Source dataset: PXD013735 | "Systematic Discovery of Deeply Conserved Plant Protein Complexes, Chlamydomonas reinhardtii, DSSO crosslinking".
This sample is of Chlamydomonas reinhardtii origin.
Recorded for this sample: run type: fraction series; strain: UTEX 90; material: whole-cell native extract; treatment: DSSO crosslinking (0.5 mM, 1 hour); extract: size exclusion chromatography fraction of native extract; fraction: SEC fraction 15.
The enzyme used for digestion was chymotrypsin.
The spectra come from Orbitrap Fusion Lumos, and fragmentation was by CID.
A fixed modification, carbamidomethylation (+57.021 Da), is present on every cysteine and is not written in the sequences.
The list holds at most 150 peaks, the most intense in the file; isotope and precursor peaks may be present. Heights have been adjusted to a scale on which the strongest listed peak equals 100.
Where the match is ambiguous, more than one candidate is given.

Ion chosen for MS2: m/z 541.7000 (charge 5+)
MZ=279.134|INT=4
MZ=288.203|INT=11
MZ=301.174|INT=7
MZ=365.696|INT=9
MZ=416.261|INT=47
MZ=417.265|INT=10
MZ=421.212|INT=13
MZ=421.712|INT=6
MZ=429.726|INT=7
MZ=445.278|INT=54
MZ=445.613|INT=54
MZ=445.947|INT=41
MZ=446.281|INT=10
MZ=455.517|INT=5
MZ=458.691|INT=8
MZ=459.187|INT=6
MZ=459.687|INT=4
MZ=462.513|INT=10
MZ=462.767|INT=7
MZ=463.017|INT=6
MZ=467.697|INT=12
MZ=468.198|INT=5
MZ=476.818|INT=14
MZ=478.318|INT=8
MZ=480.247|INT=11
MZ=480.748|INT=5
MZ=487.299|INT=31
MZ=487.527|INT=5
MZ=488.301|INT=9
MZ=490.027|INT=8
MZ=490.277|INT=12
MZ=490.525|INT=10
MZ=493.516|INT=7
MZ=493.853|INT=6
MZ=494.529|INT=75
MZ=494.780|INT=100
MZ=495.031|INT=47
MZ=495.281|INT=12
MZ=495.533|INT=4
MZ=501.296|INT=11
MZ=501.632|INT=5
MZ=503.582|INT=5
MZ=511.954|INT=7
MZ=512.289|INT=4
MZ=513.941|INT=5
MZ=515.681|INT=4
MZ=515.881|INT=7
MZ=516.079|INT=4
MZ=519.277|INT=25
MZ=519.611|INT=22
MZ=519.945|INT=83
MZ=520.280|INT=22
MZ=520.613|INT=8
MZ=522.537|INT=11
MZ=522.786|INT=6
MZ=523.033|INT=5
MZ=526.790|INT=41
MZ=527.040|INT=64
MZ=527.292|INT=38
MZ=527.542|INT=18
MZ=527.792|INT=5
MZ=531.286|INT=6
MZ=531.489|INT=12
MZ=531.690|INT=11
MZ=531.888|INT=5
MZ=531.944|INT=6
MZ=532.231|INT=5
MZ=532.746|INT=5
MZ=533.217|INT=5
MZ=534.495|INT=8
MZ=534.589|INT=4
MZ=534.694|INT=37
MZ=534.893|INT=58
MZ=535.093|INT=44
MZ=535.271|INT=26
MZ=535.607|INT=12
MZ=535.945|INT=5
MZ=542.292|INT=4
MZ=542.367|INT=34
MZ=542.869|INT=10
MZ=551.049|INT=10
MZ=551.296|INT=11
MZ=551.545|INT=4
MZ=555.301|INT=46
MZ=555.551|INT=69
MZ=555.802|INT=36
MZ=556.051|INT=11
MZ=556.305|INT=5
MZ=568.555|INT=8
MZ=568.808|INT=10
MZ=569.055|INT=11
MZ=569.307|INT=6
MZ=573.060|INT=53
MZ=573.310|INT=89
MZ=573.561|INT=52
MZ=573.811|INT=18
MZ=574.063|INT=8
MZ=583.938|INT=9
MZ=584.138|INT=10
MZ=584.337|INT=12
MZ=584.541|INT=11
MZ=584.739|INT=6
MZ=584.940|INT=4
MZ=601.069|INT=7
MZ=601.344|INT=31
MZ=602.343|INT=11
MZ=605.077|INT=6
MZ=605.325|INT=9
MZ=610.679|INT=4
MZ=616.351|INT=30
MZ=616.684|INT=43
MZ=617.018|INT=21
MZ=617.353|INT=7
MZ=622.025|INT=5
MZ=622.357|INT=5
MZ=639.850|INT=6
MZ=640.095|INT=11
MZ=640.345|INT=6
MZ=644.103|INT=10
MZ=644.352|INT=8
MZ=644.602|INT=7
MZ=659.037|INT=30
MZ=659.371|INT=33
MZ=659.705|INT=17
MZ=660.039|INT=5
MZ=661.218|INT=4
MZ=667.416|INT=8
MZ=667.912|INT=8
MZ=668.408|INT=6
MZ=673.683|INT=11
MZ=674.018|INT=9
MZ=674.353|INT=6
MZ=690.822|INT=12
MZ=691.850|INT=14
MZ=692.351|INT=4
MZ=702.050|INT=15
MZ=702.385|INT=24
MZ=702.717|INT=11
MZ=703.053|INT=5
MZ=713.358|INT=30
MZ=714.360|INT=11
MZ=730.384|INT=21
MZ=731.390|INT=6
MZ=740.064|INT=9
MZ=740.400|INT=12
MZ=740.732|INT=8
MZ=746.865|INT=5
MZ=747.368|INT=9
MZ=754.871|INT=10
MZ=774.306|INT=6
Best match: GIAIDHRRRNKSLESLQENAQRL
How sure: high, 90%
Other candidates: nothing close
PTMs: none
Molecular formula: C112H194N42O36
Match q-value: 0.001
Taxon: Chlamydomonas reinhardtii
Neutral mass: 2703.464 Da
Order not shown by the fragments: G1-L16, R22-L23
Peak labels:
288.203: y2 +RL
416.261: y3 +Q
487.299: y4 +A
601.344: y5 +N
301.174: y5++
730.384: y6 +E
365.696: y6++
429.726: y7++ +Q
616.351: b16+++
659.037: b17+++ +Q
702.050: b18+++ +E
740.064: b19+++ +N
713.358: y6-NH3
421.212: y7-NH3++
417.265: y3 iso1
421.712: y7-NH3++ iso1
488.301: y4 iso1
602.343: y5 iso1
616.684: b16+++ iso1
617.018: b16+++ iso2
617.353: b16+++ iso3
659.371: b17+++ iso1
659.705: b17+++ iso2
660.039: b17+++ iso3
702.385: b18+++ iso1
702.717: b18+++ iso2
703.053: b18+++ iso3
714.360: y6-NH3 iso1
731.390: y6 iso1
740.400: b19+++ iso1
740.732: b19+++ iso2